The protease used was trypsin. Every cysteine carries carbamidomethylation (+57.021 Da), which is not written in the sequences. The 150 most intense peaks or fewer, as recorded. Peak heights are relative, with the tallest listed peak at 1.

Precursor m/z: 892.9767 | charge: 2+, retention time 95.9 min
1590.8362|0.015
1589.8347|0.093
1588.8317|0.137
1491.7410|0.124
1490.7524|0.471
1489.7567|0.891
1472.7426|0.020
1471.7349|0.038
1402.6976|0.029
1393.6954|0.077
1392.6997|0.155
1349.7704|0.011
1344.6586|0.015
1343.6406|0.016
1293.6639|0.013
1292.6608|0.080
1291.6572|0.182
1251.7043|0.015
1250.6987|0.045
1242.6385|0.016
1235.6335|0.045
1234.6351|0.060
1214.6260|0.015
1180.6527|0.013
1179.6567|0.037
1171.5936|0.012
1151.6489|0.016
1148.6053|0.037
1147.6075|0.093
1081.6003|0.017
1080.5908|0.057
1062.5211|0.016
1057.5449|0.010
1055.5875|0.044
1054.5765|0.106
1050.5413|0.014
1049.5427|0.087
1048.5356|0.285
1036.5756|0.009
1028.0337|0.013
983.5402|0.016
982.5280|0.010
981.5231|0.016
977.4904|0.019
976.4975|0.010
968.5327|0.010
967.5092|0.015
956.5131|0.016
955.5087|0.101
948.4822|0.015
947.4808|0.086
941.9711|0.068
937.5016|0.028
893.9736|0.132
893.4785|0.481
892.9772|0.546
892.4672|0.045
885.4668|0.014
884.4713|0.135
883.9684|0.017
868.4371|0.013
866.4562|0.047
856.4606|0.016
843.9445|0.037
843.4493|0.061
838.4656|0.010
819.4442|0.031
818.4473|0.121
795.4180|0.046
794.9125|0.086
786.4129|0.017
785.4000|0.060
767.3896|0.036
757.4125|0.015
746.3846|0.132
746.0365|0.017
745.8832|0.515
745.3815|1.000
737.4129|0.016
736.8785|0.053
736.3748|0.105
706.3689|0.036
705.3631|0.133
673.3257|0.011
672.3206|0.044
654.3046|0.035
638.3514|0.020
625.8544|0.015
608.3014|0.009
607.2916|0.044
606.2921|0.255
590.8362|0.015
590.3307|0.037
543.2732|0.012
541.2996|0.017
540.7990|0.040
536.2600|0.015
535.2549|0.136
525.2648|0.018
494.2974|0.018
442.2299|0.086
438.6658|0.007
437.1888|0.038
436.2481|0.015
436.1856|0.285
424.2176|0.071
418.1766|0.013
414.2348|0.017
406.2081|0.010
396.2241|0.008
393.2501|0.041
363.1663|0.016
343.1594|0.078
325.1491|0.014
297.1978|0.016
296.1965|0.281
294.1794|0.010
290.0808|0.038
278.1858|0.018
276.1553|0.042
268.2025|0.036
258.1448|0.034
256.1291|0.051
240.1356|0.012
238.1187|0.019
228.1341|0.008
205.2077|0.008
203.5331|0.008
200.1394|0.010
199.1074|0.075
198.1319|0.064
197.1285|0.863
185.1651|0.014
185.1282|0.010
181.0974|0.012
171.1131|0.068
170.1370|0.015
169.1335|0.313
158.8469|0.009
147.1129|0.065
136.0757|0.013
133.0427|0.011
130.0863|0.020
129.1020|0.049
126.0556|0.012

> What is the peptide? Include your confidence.
VPVPTGSVTELVAVCEK, 99%

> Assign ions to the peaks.
129.1020 = y1-H2O, 130.0863 = y1-NH3, 133.0427 = imm. C(cam), 147.1129 = y1, 169.1335 = a2, 170.1370 = a2 13C, 171.1131 = internal VA, 181.0974 = internal PT-H2O, 197.1285 = b2, 198.1319 = b2 13C, 199.1074 = internal PT, 238.1187 = internal PTG-H2O, 256.1291 = internal PTG, 258.1448 = y2-H2O, 268.2025 = a3, 276.1553 = y2, 278.1858 = b3-H2O, 290.0808 = internal CE, 294.1794 = internal PVP, 296.1965 = b3, 297.1978 = b3 13C, 343.1594 = internal PTGS, 393.2501 = b4, 418.1766 = y3-H2O, 436.1856 = y3, 437.1888 = y3 13C, 442.2299 = internal PTGSV, 494.2974 = b5, 535.2549 = y4, 536.2600 = y4 13C, 543.2732 = internal PTGSVT, 606.2921 = y5, 607.2916 = y5 13C, 638.3514 = b7, 705.3631 = y6, 706.3689 = y6 13C, 736.3748 = y14-H2O²⁺, 736.8785 = y14-H2O²⁺ 13C, 737.4129 = b8, 745.3815 = y14²⁺, 745.8832 = y14²⁺ 13C, 746.3846 = y14²⁺ 13C2, 794.9125 = y15²⁺, 795.4180 = y15²⁺ 13C, 818.4473 = y7, 819.4442 = y7 13C, 838.4656 = b9, 843.4493 = y16²⁺, 843.9445 = y16²⁺ 13C, 883.9684 = prec-H2O²⁺, 884.4713 = prec-NH3²⁺, 892.9772 = prec²⁺, 893.4785 = prec²⁺ 13C, 893.9736 = prec²⁺ 13C2, 947.4808 = y8, 948.4822 = y8 13C, 967.5092 = b10, 1048.5356 = y9, 1049.5427 = y9 13C, 1050.5413 = y9 13C2, 1080.5908 = b11, 1081.6003 = b11 13C, 1147.6075 = y10, 1148.6053 = y10 13C, 1179.6567 = b12, 1180.6527 = b12 13C, 1234.6351 = y11, 1235.6335 = y11 13C, 1250.6987 = b13, 1251.7043 = b13 13C, 1291.6572 = y12, 1292.6608 = y12 13C, 1293.6639 = y12 13C2, 1349.7704 = b14, 1392.6997 = y13, 1393.6954 = y13 13C, 1471.7349 = y14-H2O, 1472.7426 = y14-H2O 13C, 1489.7567 = y14, 1490.7524 = y14 13C, 1588.8317 = y15, 1589.8347 = y15 13C, 1590.8362 = y15 13C2

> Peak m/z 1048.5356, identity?
m/z 1048.5356 corresponds to y9, i.e. the last 9 residues (TELVAVCEK), charge 1+.

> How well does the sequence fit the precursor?
Since the calculated m/z is 892.9768, the error works out to -0.1 ppm.